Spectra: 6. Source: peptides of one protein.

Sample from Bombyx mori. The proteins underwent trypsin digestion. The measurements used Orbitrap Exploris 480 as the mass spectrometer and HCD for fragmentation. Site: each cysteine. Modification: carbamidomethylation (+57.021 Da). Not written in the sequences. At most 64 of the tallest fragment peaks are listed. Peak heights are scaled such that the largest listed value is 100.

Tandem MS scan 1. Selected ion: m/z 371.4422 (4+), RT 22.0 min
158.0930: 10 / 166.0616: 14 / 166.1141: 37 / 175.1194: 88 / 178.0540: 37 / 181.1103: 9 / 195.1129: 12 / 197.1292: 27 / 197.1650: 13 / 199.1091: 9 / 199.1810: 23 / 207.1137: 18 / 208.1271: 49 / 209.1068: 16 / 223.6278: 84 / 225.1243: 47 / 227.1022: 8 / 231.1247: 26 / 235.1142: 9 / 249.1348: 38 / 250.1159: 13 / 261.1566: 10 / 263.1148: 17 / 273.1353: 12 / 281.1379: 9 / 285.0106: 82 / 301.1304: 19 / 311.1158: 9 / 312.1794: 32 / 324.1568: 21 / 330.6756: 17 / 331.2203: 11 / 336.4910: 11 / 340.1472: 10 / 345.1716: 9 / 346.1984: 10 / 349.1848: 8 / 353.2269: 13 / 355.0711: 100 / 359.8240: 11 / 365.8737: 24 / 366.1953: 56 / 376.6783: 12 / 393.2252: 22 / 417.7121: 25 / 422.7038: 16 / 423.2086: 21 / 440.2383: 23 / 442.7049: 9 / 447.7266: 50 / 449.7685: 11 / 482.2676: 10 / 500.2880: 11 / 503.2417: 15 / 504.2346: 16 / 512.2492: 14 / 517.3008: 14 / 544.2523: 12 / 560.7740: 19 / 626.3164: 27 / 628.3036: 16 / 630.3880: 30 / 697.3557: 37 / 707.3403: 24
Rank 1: KHPPEYAVDDRR
Reliability: 0.99
Marked peaks: y1-NH3 = 158.0930; y2^2 = 166.1141; y1 = 175.1194; y3^2 = 223.6278; b2-NH3 = 249.1348; y4^2 = 281.1379; internal PPE = 324.1568; y5^2 = 330.6756; y2 = 331.2203; y6^2 = 366.1953; y7^2 = 447.7266; y8-H2O^2 = 503.2417; y8^2 = 512.2492; y4-NH3 = 544.2523; y9^2 = 560.7740

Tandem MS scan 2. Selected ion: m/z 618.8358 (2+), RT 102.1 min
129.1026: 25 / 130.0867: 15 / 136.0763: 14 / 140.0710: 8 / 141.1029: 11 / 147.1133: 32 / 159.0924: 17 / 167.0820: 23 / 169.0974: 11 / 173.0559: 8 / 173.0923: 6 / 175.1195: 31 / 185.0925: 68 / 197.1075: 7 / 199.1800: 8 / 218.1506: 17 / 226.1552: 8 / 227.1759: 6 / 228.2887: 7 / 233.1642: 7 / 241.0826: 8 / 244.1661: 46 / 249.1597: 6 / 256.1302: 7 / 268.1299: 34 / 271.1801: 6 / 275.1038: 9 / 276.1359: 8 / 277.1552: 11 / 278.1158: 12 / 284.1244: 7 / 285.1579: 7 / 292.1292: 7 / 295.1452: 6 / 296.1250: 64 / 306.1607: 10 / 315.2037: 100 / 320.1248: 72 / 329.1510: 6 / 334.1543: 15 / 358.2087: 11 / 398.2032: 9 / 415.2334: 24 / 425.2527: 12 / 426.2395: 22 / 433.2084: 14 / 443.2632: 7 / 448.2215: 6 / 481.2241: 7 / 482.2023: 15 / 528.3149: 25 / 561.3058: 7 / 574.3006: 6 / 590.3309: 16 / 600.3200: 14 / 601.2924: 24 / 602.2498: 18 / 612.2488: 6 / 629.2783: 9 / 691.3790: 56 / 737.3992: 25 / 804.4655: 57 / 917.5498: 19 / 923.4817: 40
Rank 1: DGFILYLGNPK
Reliability: 0.99
Marked peaks: y1-H2O = 129.1026; y1-NH3 = 130.0867; Imm-Y = 136.0763; y1 = 147.1133; b2 = 173.0559; y2-H2O = 226.1552; y2 = 244.1661; internal LGN = 285.1579; a3 = 292.1292; b3 = 320.1248; y3 = 358.2087; y4-NH3 = 398.2032; y4 = 415.2334; b4 = 433.2084; internal YLGN = 448.2215; y5 = 528.3149; y6 = 691.3790; y7 = 804.4655; y8 = 917.5498

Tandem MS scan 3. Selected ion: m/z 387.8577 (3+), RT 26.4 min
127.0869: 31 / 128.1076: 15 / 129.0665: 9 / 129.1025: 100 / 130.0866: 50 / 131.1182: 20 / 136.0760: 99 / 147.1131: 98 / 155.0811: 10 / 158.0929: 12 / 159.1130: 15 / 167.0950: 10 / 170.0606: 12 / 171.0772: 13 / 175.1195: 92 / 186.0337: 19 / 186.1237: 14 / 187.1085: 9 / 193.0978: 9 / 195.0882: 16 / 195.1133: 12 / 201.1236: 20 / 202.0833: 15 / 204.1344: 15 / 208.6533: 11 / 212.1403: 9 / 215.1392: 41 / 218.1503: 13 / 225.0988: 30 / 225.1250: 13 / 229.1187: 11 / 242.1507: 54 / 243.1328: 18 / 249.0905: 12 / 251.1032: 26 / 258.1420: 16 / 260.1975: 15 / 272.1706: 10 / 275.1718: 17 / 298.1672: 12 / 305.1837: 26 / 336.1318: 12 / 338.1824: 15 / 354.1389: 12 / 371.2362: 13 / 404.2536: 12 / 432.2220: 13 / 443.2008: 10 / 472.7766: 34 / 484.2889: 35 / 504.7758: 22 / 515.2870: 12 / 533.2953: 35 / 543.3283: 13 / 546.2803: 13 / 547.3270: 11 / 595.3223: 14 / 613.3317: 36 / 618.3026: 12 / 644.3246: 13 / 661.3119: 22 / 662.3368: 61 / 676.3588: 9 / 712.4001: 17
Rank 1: M[+15.9949]TSNVESHLK
Reliability: 0.99
Marked peaks: y1-H2O = 129.1025; y1-NH3 = 130.0866; y1 = 147.1131; b2 = 249.0905; y2 = 260.1975; y5-H2O^2 = 298.1672; y4 = 484.2889; y5-H2O = 595.3223; y5 = 613.3317; y6 = 712.4001

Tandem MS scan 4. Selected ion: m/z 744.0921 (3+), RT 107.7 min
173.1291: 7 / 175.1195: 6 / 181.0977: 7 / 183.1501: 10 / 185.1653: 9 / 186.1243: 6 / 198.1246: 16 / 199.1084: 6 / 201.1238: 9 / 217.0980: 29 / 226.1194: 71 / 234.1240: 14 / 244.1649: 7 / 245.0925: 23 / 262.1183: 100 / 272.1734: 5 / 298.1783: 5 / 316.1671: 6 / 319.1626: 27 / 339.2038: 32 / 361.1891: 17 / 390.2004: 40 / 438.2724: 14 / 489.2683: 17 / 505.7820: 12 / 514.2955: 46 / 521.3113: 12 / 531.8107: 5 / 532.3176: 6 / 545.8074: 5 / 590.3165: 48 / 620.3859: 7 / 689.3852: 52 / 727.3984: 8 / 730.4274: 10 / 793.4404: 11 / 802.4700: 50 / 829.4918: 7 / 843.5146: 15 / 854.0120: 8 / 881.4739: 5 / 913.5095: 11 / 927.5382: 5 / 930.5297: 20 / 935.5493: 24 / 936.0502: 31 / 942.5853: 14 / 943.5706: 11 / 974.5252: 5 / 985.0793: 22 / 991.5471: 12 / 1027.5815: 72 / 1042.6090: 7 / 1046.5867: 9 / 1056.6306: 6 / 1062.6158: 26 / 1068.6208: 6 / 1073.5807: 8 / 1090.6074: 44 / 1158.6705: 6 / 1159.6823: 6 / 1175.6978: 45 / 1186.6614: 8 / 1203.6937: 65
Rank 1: FNVYLRPTVLPQLVTVAGDK
Reliability: 0.99
Marked peaks: internal TV-CO = 173.1291; internal PT-H2O = 181.0977; internal PQ-CO = 198.1246; internal PT = 199.1084; internal TV = 201.1238; internal PQ = 226.1194; a2 = 234.1240; b2-NH3 = 245.0925; b2 = 262.1183; internal PTV = 298.1783; y3 = 319.1626; internal LPQ = 339.2038; b3 = 361.1891; y4 = 390.2004; internal VLPQ = 438.2724; y5 = 489.2683; y10-NH3^2 = 505.7820; y10^2 = 514.2955; b9^2 = 545.8074; y6 = 590.3165; y7 = 689.3852; b6 = 793.4404; y8 = 802.4700; y16^2 = 854.0120; y9-NH3 = 913.5095; y9 = 930.5297; y17^2 = 935.5493; y17^2+i = 936.0502; b18^2 = 985.0793; b8 = 991.5471; y10 = 1027.5815; a9 = 1062.6158; b9-NH3 = 1073.5807; b9 = 1090.6074; a10 = 1175.6978; b10-NH3 = 1186.6614; b10 = 1203.6937

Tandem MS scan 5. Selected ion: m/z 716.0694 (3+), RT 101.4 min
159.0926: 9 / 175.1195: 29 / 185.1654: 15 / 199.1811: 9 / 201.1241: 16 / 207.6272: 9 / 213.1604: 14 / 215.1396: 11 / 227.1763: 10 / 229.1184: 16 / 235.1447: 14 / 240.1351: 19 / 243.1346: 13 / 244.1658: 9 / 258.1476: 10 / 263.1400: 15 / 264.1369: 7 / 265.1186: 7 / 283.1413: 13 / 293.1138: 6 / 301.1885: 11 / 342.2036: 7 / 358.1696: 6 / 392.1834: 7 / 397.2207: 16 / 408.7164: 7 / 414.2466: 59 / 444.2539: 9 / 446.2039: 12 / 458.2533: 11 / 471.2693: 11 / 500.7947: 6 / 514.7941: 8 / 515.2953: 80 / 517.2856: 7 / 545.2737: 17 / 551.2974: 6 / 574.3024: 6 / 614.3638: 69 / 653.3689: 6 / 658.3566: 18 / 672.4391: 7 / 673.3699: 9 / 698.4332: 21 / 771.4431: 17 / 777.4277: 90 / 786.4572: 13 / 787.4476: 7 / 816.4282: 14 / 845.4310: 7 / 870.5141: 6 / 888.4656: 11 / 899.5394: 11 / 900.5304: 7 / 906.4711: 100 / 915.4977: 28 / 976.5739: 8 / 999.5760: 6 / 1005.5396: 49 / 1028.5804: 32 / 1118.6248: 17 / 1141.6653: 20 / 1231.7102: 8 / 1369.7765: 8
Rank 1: IEKPGQYVLLVEYVTPAAR
Reliability: 0.99
Marked peaks: y1 = 175.1195; internal VL-CO = 185.1654; internal LL-CO = 199.1811; internal VT = 201.1241; y4^2 = 207.6272; internal VL = 213.1604; a2 = 215.1396; internal LL = 227.1763; internal VE = 229.1184; internal YV-CO = 235.1447; internal PAA = 240.1351; b2 = 243.1346; internal EK = 258.1476; internal YV = 263.1400; internal EY-CO = 265.1186; internal PGQ = 283.1413; internal EY = 293.1138; internal LVE = 342.2036; internal VEY = 392.1834; y4-NH3 = 397.2207; b7^2 = 408.7164; y4 = 414.2466; internal PGQY = 446.2039; b8^2 = 458.2533; b9^2 = 514.7941; y5 = 515.2953; internal PGQYV = 545.2737; y10-NH3^2 = 551.2974; y6 = 614.3638; b6 = 653.3689; internal PGQYVL = 658.3566; y7 = 777.4277; b7 = 816.4282; y8-H2O = 888.4656; y8 = 906.4711; b8 = 915.4977; y9 = 1005.5396; b9 = 1028.5804; y10 = 1118.6248; b10 = 1141.6653; y11 = 1231.7102; b12 = 1369.7765

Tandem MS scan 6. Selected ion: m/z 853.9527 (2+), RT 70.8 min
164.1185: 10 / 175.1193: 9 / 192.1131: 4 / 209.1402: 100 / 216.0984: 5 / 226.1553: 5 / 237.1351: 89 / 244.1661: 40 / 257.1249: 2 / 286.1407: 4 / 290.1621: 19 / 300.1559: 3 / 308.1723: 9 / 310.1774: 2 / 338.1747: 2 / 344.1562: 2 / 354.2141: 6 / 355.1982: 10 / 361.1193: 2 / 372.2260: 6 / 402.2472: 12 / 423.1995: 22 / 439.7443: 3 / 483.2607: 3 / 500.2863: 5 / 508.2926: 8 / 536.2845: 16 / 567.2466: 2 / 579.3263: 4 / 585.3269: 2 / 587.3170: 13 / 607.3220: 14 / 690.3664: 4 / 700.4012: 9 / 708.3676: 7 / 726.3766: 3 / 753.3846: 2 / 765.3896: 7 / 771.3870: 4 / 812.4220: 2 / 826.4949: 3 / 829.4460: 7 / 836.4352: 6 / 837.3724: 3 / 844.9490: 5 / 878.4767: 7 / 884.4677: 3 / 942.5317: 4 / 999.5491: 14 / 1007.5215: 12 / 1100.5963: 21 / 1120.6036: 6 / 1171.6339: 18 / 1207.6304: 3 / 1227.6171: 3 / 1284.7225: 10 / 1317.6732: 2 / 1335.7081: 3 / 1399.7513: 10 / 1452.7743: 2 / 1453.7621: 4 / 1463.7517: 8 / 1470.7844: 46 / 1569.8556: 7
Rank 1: HVADLATGLELSQQPK
Reliability: 0.90
Marked peaks: a2 = 209.1402; internal SQ = 216.0984; y2-H2O = 226.1553; b2 = 237.1351; y2 = 244.1661; internal QQ = 257.1249; internal VAD = 286.1407; b3-H2O = 290.1621; internal ADL = 300.1559; b3 = 308.1723; internal SQQ = 344.1562; y3-H2O = 354.2141; y3-NH3 = 355.1982; y3 = 372.2260; b4 = 423.1995; b9^2 = 439.7443; y4-NH3 = 483.2607; y4 = 500.2863; a5 = 508.2926; b5 = 536.2845; a6 = 579.3263; y5 = 587.3170; b6 = 607.3220; b7-H2O = 690.3664; y6 = 700.4012; b7 = 708.3676; b8 = 765.3896; y7-NH3 = 812.4220; y7 = 829.4460; precursor-H2O^2 = 844.9490; b9 = 878.4767; y8 = 942.5317; y9 = 999.5491; b10 = 1007.5215; y10 = 1100.5963; b11 = 1120.6036; y11 = 1171.6339; b12 = 1207.6304; y12 = 1284.7225; b13-H2O = 1317.6732; b13 = 1335.7081; y13 = 1399.7513; y14-H2O = 1452.7743; y14-NH3 = 1453.7621; b14 = 1463.7517; y14 = 1470.7844; y15 = 1569.8556

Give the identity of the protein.
Laminin subunit alpha (A0A8R2LYW9).